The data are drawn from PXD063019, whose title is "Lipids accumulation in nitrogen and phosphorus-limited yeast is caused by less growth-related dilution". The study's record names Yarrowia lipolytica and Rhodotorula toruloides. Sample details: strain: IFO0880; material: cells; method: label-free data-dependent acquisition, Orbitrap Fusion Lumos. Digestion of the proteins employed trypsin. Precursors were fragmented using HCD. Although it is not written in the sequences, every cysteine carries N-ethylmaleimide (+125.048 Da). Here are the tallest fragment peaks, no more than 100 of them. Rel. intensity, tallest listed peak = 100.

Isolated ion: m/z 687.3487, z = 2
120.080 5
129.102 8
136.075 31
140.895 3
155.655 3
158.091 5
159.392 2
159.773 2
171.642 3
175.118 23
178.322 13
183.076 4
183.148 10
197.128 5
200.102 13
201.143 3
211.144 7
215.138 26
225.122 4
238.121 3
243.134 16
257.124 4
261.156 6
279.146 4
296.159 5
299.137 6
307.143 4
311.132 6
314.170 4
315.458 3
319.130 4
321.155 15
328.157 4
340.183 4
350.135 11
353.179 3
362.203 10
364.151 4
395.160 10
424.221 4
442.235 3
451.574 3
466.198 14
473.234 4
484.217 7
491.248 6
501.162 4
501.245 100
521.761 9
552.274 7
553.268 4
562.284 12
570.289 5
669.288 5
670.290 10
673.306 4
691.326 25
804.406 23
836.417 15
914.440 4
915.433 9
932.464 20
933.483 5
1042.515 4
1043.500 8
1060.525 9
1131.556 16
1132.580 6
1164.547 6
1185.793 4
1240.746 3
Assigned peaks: y2+ +NK (261.156), y3+ +T (362.203), y4+ +E (491.248), y5+ +A (562.284), y6+ +E (691.326), y7+ +I (804.406), y8+ +Q (932.464), y9+ +Q (1060.525), y10+ +A (1131.556), b2+ +EL (243.134), b3+ +A (314.170), b4+ +Q (442.235), b5+ +Q (570.289), y1-H2O+ (129.102), y4-H2O+ (473.234), y6-H2O+ (673.306), y8-NH3+ (915.433), y9-H2O+ (1042.515), y9-NH3+ (1043.500), y9-H2O++ (521.761), b2-H2O+ (225.122), b3-H2O+ (296.159), b4-H2O+ (424.221), b5-H2O+ (552.274), b5-NH3+ (553.268), a2+ (215.138)
Best match: ELAQQIEAETNK
Confidence: 99%
Could also be: -
Chemical formula: C57H96N16O23 | Error: -0.4 ppm | Cleavages seen: 9 of 11 | Neutral mass: 1372.683 Da | Order not shown by the fragments: E1-L2, N11-K12